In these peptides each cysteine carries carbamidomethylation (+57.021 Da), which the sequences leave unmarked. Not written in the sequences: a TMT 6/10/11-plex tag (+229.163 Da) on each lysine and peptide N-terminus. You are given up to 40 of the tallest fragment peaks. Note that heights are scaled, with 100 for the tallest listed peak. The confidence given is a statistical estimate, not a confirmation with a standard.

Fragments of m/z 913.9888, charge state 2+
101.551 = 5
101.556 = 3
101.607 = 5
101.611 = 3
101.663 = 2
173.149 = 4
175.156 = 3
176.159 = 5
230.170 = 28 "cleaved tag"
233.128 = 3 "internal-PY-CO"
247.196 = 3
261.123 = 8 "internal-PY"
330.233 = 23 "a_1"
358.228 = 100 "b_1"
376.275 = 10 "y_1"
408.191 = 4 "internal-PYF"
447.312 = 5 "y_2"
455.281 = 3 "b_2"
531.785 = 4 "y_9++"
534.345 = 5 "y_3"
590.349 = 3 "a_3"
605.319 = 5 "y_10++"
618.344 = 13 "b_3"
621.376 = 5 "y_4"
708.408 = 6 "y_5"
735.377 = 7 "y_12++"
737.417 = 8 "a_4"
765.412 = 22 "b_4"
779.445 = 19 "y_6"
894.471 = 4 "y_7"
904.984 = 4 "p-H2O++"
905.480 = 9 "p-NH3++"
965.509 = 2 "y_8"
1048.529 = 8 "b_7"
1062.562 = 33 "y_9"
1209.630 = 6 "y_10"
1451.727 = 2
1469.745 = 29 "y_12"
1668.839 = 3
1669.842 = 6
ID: QPYFPADASSSAK
Match confidence: very strong
Modified residues: only the fixed ones | Elemental formula: C77[13C]8H129N17[15N]2O25 | Calculated monoisotopic mass: 1825.9616 Da | Mass error: +0.8 ppm | Matched intensity: 90% | Bonds covered: 12 of 12 | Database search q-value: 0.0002 | Order taken from the database: none

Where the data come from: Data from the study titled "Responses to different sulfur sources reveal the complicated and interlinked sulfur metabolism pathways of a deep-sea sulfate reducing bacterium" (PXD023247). Sampled organism(s): Oceanidesulfovibrio marinus. Sample details: run type: fraction series; strain: CS1; material: cells. Proteins were digested with trypsin. Note that the data were acquired on Q Exactive Plus with HCD fragmentation.